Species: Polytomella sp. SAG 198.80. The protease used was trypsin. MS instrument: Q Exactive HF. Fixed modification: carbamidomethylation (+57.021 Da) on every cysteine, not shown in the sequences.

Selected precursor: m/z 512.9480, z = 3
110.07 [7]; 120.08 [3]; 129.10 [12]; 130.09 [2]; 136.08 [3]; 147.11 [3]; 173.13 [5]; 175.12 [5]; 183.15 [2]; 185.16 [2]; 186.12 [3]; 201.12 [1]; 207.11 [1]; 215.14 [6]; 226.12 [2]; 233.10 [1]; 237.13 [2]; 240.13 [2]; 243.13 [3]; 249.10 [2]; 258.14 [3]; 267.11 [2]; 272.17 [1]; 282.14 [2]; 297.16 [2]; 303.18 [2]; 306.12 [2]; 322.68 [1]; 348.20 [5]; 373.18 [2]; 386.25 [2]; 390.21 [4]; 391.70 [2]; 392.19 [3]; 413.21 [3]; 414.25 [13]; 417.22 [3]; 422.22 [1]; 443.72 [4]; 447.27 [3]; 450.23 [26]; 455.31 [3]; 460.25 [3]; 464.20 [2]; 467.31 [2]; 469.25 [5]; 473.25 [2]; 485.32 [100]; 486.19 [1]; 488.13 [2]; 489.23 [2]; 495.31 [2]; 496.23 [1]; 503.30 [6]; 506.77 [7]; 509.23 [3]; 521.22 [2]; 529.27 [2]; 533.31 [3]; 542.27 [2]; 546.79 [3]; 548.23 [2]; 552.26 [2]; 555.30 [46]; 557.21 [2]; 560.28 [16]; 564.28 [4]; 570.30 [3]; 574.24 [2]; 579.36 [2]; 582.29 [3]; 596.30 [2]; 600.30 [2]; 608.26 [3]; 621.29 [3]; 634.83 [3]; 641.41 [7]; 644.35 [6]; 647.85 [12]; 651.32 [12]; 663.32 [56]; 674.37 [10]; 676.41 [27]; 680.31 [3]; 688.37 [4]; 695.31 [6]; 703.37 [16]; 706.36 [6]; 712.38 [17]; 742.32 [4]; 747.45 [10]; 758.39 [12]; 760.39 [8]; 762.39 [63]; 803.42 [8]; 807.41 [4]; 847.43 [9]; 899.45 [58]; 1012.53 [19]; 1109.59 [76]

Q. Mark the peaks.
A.
- Imm-H, 110.07
- internal LS-28, 173.13
- y1, 175.12
- internal GK, 186.12
- internal LS, 201.12
- a2, 215.14
- internal HV, 237.13
- b2, 243.13
- b3-18, 282.14
- y2, 303.18
- internal PLH, 348.20
- y3-17, 373.18
- y3, 390.21
- internal PLHV, 447.27
- y7^2, 450.23
- y8^2, 506.77
- y9-17^2, 546.79
- y9^2, 555.30
- y11^2, 647.85
- y5, 663.32
- y12-18^2, 703.37
- y12^2, 712.38
- y6, 762.39
- y7, 899.45
- y8, 1012.53
- y9, 1109.59

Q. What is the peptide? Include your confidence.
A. IEGKPLHVCLSQR (confidence 99%)

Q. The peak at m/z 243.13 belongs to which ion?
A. m/z 243.13, ion b2, the first 2 residues (IE), charge 1+.

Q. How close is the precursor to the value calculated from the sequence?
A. Referenced to the computed m/z of 512.9487, the error is -1.3 ppm.

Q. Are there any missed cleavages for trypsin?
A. There are none.